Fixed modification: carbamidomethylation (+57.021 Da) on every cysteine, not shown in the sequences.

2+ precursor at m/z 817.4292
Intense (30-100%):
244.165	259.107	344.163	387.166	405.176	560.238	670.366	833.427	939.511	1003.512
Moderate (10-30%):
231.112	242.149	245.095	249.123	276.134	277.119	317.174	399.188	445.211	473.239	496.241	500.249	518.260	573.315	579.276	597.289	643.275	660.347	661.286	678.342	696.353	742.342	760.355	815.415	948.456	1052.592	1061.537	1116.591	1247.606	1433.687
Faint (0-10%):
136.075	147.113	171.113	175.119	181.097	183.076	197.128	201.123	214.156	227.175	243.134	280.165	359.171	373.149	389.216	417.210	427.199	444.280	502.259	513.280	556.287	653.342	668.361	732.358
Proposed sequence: EFQLLPM[+15.9949]VTDTVPK, probability 0.99
Cleavages seen: 7 of 13
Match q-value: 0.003
Observed mass: 1632.844 Da
Residues whose order the peaks leave open: E1-F2, P6-D10, T11-V12
Marked peaks:
y1+ 147.11
y2+ 244.17
a2+ 249.12
b2-H2O+ 259.11
b2+ 277.12
int. PM[+15.9949]V 344.16
b3-H2O+ 387.17
int. FQL 389.22
b3+ 405.18
y4+ 444.28
int. PM[+15.9949]VT 445.21
b4-H2O+ 500.25
y9++ 502.26
b4+ 518.26
int. PM[+15.9949]VTD 560.24
int. PM[+15.9949]VTDT 661.29
y12-H2O++ 670.37
y9-CH4SO+ 939.51
y9+ 1003.51
y10-CH4SO+ 1052.59
y10+ 1116.59

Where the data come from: The sample: organism: Lepyronia quadrangularis; material: spermatostyles (pooled from several males); extract: SDS-PAGE gel slice, in-gel tryptic digest; fraction: gel slice 3. Enzymatic digestion was performed using trypsin. Mass spectrometer used: Orbitrap Fusion Lumos.